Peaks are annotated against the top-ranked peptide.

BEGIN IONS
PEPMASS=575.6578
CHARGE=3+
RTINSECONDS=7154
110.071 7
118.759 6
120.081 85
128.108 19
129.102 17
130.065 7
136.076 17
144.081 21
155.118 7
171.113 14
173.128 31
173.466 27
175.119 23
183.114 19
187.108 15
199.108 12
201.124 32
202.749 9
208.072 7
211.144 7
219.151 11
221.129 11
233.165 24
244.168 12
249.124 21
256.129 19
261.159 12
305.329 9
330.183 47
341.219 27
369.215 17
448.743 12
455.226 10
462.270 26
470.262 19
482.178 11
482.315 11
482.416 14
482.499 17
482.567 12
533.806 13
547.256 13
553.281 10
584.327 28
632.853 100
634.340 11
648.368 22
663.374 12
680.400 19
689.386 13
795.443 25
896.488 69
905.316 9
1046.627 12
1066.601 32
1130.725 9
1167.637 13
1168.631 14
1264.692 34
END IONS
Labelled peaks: y(1) +R 175.119, y(4) +SVT 462.270, y(5) +K[+58.0055] 648.368, y(6) +F 795.443, y(7) +T 896.488, y(7)++ 448.743, y(9) +GI 1066.601, y(9)++ 533.806, y(10) +T 1167.637, y(10)++ 584.327, y(11) +P 1264.692, y(11)++ 632.853, y(12)++ +L 689.386, b(2) +VT 201.124, b(2)-H2O 183.114, b(3)-H2O 330.183, a(2) 173.128, int. GI 171.113, int. SV 187.108, int. PT 199.108, int. LP 211.144, int. TF-CO 221.129, int. FL-CO 233.165, int. TF 249.124, int. PTG 256.129, int. FL 261.159, int. LPTG 369.215, int. PTGIT 470.262, immonium F 120.081, y(10) isotope 1168.631
Suggested sequence: VTFLPTGITFK[+58.0055]SVTR - more likely than not

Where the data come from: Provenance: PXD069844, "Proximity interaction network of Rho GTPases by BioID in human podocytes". This one is from Homo sapiens. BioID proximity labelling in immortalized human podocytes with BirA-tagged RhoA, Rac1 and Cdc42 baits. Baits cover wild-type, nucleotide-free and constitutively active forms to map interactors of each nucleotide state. The sample: material: immortalized podocytes, streptavidin pulldown; treatment: BioID bait Rac1; genotype: nucleotide-free mutant. Digested with trypsin. For these measurements the instrument was Orbitrap Fusion.